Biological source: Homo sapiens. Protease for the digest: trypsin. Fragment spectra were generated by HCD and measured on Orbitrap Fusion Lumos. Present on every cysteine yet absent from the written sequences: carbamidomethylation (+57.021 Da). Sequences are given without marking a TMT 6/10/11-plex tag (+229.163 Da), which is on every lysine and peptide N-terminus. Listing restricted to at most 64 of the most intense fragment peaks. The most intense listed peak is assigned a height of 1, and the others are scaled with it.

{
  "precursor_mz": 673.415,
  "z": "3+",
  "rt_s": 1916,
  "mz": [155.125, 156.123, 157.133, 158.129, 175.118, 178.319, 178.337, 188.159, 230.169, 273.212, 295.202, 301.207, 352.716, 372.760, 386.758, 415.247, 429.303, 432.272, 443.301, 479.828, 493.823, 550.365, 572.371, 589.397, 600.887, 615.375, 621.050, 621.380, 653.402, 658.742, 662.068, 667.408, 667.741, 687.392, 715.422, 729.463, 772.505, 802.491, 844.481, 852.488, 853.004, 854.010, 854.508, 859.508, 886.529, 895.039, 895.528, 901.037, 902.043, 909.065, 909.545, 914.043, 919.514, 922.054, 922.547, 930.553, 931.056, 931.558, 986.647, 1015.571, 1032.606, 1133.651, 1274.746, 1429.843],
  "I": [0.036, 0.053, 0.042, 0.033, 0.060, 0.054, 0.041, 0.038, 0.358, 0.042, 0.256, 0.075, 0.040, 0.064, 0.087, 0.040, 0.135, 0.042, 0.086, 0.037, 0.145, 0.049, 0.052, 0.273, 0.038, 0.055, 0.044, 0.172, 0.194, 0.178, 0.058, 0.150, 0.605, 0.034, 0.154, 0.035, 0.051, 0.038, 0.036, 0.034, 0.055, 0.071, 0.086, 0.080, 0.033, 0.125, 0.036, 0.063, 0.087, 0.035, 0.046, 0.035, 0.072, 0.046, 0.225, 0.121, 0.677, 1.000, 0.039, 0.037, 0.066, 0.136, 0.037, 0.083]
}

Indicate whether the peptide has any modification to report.
Modifications to report: none.

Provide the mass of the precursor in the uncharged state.
2017.223 Da, obtained as 3 × (m/z − 1.00728).

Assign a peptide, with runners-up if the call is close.
ANKITITNDKGR
Estimated confidence: secure

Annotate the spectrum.
m/z 175.118: y1
m/z 230.169: cleaved tag
m/z 273.212: a1
m/z 295.202: y3^2+
m/z 301.207: b1
m/z 352.716: y4^2+
m/z 386.758: b3^2+
m/z 415.247: b2
m/z 443.301: b4^2+
m/z 493.823: b5^2+
m/z 550.365: b6^2+
m/z 572.371: y3-17
m/z 589.397: y3
m/z 600.887: b7^2+
m/z 667.408: prec-18^3+
m/z 667.741: prec-17^3+
m/z 687.392: y4-17
m/z 715.422: b9^2+
m/z 772.505: b3
m/z 802.491: y10^2+
m/z 859.508: y11^2+
m/z 914.043: b11-17^2+
m/z 919.514: y6
m/z 986.647: b5
m/z 1015.571: y7-17
m/z 1032.606: y7
m/z 1133.651: y8
m/z 1429.843: b9

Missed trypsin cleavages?
It contains 2, located after K3 and K10.